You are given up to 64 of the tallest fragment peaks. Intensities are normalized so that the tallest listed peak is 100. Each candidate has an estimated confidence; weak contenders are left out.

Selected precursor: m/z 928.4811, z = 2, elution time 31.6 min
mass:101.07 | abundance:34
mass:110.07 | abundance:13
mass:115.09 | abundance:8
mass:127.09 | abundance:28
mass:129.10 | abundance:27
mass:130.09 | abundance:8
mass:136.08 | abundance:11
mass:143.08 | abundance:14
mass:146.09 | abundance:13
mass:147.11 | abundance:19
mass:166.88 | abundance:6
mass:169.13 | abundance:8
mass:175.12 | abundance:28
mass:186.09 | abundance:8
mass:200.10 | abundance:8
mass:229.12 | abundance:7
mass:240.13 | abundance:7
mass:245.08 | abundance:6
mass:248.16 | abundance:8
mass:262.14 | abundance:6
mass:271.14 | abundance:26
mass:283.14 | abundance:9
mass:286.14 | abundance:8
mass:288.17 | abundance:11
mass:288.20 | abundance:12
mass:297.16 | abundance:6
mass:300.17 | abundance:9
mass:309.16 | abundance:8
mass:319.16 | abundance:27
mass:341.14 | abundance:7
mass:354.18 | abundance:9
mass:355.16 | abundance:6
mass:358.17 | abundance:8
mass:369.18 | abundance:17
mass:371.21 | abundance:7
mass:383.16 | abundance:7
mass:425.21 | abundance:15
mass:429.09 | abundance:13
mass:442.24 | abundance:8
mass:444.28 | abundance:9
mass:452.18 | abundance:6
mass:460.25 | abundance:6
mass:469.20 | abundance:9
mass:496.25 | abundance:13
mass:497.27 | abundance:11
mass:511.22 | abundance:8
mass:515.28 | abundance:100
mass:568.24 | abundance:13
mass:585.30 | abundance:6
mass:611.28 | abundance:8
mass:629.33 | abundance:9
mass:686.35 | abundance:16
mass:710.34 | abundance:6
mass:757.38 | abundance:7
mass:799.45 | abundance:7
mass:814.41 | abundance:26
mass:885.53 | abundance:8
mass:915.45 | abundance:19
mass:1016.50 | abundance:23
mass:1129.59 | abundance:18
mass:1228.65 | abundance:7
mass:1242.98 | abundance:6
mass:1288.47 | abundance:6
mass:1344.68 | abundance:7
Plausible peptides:
#1 (+43.01)-AAQKADVLTTGAGNPVGDK (highly likely)
PTMs: carbamylation on the N-terminus
Formula: C77H130N24O29
Precursor error: +2.2 ppm
Share of listed intensity explained: 54%
Organism: Homo sapiens
Ions assigned:
y1: 147.11
y2: 262.14
y3: 319.16
y5: 515.28
y6: 629.33
y7: 686.35
y8: 757.38
y9: 814.41
y10: 915.45
y11: 1016.50
y12: 1129.59
y13: 1228.65
b2: 186.09
b4: 442.24
y1-H2O: 129.10
y1-NH3: 130.09
y5-H2O: 497.27
b4-NH3: 425.21
b5-NH3: 496.25
b6-NH3: 611.28
b7-NH3: 710.34
int AQ: 200.10
int ADV: 286.14
int PVGD: 369.18
Imm-Q: 101.07

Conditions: Organism of origin: Homo sapiens. Recorded for this sample: clinical group: histologically normal; time: adult; material: monocytes; extract: SDS-PAGE gel protein fractionation; method: gel fractionation, LTQ Orbitrap Velos; fraction: 02. Peptides were generated by digestion with trypsin. MS/MS fragmentation: HCD.